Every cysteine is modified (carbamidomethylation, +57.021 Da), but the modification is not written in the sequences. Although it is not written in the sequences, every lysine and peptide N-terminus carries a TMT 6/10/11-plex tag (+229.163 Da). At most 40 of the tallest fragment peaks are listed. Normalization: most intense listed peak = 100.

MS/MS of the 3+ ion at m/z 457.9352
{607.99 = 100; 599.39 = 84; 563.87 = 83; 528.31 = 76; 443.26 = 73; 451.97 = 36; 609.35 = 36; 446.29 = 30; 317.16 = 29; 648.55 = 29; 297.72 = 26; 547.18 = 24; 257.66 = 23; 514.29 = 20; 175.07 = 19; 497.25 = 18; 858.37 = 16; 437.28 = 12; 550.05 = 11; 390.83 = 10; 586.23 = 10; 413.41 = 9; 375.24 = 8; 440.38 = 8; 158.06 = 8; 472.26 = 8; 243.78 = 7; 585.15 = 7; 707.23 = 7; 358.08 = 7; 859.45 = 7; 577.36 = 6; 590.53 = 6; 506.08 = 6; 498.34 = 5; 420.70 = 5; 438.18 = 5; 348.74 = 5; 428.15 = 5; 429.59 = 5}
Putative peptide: QRPLTTEAAR
Probability correct: 99%
Mods: only the fixed ones | Theoretical neutral mass: 1370.7833 Da | Mass error: +0.3 ppm | Backbone bonds with an ion: 8 of 9 | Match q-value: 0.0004 | Taxon: Mus musculus | Measured neutral mass: 1370.784 Da | Order not shown by the fragments: P3-L4
Peak annotations:
158.06: y_1-NH3+
175.07: y_1+
257.66: b_2++
317.16: y_3+
358.08: b_1+
413.41: b_5++
420.70: y_8-H2O++
428.15: y_4-H2O+
429.59: y_8++
446.29: y_4+
451.97: parent-H2O+++
497.25: b_2-NH3+
498.34: b_2-NH3+ M+1
514.29: b_2+
528.31: b_7++
547.18: y_5+
563.87: b_8++
590.53: b_9-H2O++
599.39: b_9++
648.55: y_6+
858.37: y_8+
859.45: y_8+ M+1

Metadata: Species in the dataset: Homo sapiens and Mus musculus. Experimental condition: material: hippocampus; tmt channels: Ubqln2 knockout and wild type littermates mixed; method: TMT10-plex SPS-MS3, Orbitrap Fusion; fraction: 10. Proteins were subjected to digestion with trypsin. The fragments were produced by CID. Expect fragment mass errors of up to 0.5 m/z.